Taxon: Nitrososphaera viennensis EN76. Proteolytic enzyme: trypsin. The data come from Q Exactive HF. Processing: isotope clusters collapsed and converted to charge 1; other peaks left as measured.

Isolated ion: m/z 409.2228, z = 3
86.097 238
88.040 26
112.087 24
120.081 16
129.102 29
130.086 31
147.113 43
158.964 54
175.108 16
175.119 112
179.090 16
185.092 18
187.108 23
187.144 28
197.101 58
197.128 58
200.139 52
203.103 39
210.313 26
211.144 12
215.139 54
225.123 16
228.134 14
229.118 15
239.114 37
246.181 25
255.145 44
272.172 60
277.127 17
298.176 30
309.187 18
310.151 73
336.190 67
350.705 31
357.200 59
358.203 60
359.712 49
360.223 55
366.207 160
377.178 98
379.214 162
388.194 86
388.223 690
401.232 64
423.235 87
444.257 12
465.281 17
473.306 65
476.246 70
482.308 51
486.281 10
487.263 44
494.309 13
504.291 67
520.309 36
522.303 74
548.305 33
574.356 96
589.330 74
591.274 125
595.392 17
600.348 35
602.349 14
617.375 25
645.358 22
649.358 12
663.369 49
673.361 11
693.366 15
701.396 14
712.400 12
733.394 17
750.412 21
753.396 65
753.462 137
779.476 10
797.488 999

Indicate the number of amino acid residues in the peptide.
Length: 11 residues.

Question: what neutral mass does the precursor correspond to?
The m/z less the proton mass (1.00728), all multiplied by 3, is 1224.647 Da.

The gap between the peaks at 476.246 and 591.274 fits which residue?
Taking the difference yields 115.028, in agreement with aspartate (D), residue mass 115.027.

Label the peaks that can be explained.
86.10 -> L/I immonium, 591.27 -> y5, 175.12 -> y1, 377.18 -> y3, 423.24 -> b4, 522.30 -> b5, 310.15 -> b3, 476.25 -> y4, 504.29 -> b5-H2O, 239.11 -> b2, 88.04 -> D immonium, 617.38 -> b6-H2O, 112.09 -> R-NH3 immonium, 750.41 -> b7, 494.31 -> a5

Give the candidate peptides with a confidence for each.
1. THALVLDVSDR [confident]

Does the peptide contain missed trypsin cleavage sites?
There are none.